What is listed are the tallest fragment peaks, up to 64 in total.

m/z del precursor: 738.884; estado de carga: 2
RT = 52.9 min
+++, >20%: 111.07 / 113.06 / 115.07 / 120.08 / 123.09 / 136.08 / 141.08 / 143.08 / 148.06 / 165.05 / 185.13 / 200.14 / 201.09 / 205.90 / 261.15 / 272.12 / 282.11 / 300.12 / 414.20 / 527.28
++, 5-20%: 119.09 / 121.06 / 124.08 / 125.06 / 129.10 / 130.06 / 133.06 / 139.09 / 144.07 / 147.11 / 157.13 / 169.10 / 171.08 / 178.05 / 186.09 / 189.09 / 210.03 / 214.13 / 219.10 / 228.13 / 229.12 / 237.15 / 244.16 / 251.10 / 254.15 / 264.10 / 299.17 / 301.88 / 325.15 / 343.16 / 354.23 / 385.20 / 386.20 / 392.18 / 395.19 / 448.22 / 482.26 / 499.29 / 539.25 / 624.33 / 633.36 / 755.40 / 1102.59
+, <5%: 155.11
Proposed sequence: AAAEALLDYIANLE
ID confidence: very strong
Mods: none
Calculated monoisotopic mass: 1475.7508 Da
Explained intensity: 21%
Taxon: Pyrococcus furiosus
Residues whose order the peaks leave open: A3-E4, L7-D8, Y9-A11
Annotation:
148.06  y1 +E
261.15  y2 +L
143.08  b2 +AA
343.16  b4 +AE
414.20  b5 +A
527.28  b6 +L
755.40  b8 +LD
1102.59  b11 +YIA
325.15  b4-H2O
386.20  a5
499.29  a6
136.08  immonium Y

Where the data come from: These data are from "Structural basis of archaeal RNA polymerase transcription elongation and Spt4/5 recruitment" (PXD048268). Species of origin: Pyrococcus furiosus. The sample: strain: HisOnly; material: His-tag affinity eluate from cell lysate; genotype: plasmid expressing 6xHis-tag only; treatment: pulldown bait: His-tag only (control); time: 12 hours growth; medium: half-strength SME with yeast extract, peptone, pyruvate; setting: 95 °C, anaerobic. Cleavage enzyme: trypsin. Acquisition was done on Q Exactive HF.